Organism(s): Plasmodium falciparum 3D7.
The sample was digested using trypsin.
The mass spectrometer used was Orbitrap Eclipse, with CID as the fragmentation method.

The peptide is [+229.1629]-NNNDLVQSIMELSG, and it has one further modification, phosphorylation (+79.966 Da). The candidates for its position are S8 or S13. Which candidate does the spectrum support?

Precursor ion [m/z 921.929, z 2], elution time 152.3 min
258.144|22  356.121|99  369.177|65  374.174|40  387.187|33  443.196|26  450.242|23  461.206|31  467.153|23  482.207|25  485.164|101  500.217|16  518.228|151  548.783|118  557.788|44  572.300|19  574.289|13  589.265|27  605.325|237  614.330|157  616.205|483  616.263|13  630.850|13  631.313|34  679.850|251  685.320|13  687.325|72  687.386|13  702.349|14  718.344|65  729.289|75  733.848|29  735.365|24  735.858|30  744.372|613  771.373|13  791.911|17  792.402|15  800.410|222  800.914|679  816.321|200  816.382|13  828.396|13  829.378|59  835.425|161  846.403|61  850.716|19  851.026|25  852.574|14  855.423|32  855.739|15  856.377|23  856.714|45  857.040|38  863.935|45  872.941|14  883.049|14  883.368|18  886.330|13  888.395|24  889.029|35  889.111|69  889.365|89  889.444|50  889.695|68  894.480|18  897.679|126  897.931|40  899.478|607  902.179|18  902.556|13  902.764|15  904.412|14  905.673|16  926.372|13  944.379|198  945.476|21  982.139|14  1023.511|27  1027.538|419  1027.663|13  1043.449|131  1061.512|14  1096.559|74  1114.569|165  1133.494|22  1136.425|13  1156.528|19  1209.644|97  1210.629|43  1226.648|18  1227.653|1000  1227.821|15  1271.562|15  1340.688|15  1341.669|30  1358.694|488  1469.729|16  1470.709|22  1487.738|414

S13 accounts for y(5) at 616.205, b(9) at 1227.653 and b(10) at 1358.694, which S8 cannot do. The modification lies on S13, hence [+229.1629]-NNNDLVQSIMELS[+79.9663]G.

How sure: secure, 99%
Fragment matches:
258.144	y(3)-H3PO4
356.121	y(3)
374.174	internal IME
387.187	y(4)-H3PO4
461.206	internal SIME
467.153	y(4)-H2O
485.164	y(4)
518.228	y(5)-H3PO4
572.300	b(3)
616.205	y(5)
631.313	y(6)-H3PO4
687.325	b(4)
718.344	y(7)-H3PO4
729.289	y(6)
800.410	b(5)
816.321	y(7)
846.403	y(8)-H3PO4
872.941	parent-H3PO4²⁺
899.478	b(6)
926.372	y(8)-H2O
944.379	y(8)
945.476	y(9)-H3PO4
1027.538	b(7)
1043.449	y(9)
1096.559	b(8)-H2O
1114.569	b(8)
1156.528	y(10)
1209.644	b(9)-H2O
1210.629	b(9)-NH3
1227.653	b(9)
1271.562	y(11)
1340.688	b(10)-H2O
1341.669	b(10)-NH3
1358.694	b(10)
1469.729	b(11)-H2O
1470.709	b(11)-NH3
1487.738	b(11)